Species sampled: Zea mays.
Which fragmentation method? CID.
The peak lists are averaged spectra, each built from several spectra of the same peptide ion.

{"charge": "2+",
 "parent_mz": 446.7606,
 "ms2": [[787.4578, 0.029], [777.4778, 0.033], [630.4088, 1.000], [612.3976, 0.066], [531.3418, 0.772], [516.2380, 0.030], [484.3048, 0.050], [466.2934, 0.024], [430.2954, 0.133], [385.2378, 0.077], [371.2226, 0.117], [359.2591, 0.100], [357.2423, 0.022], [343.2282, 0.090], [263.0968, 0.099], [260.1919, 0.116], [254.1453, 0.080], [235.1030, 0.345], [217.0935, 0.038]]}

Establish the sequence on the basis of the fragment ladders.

The neutral mass is 891.507 Da for the 2+ precursor at m/z 446.7606.

y ladder as read from the C-terminus, with water plus a proton (19.018) as the base:
y2 260.1919: +241.1741 = possibly K + L/I
y3 359.2591: +99.0672 = V
y4 430.2954: +71.0363 = A
y5 531.3418: +101.0464 = T
y6 630.4088: +99.0670 = V
y7 777.4778: +147.0690 = F
Step from the final y ion to the whole peptide (MH+): 115.04 = D

So far the sequence reads DFVTAV<241.1741>, with masses in place of the unread parts.

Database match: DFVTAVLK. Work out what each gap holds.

241.1741: LK, 241.179 by calculation
Calculated mass 891.507 Da; observed 891.507 Da.

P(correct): 99%
Ion assignments: 260.19 -> y2+, 359.26 -> y3+, 430.30 -> y4+, 531.34 -> y5+, 630.41 -> y6+, 777.48 -> y7+, 263.10 -> b2+, 612.40 -> y6-H2O+, 516.24 -> b5-H2O+, 235.10 -> a2+, 371.22 -> int VTAV, 385.24 -> int TAVL